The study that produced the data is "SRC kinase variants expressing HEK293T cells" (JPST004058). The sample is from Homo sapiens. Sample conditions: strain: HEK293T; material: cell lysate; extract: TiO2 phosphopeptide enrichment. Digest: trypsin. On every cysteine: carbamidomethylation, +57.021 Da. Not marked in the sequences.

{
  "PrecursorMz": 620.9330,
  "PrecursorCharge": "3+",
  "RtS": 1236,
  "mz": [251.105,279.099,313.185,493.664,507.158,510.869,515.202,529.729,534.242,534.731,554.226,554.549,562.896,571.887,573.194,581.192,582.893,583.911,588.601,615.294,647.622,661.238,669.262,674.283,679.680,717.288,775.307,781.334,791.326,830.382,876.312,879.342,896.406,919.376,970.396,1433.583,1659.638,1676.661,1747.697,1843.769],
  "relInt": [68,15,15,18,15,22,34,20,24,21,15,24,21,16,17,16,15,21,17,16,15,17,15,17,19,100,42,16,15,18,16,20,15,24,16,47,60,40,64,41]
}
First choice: LAQDPY(+79.97)RLGHDPY(+79.97)R
Reliability: 90%
Competing matches: none close
Modifications: phosphorylation on Y6 and phosphorylation on Y13 | Elemental formula: C76H115N23O28P2 | Calculated mass: 1859.7757 Da | Precursor error: +0.8 ppm | Share of listed intensity explained: 37% | Protein match: Protein SON (SON, P18583) | Location: 923-936 | Neutral mass: 1859.777 Da | Stretches of unproven order: P5-D11, P12-R14
Peaks accounted for: 313.185 (b3+), 515.202 (y3+), 717.288 (y10++), 919.376 (y7-H2O+), 1433.583 (y10+), 1659.638 (y12-NH3+), 1676.661 (y12+), 1747.697 (y13+)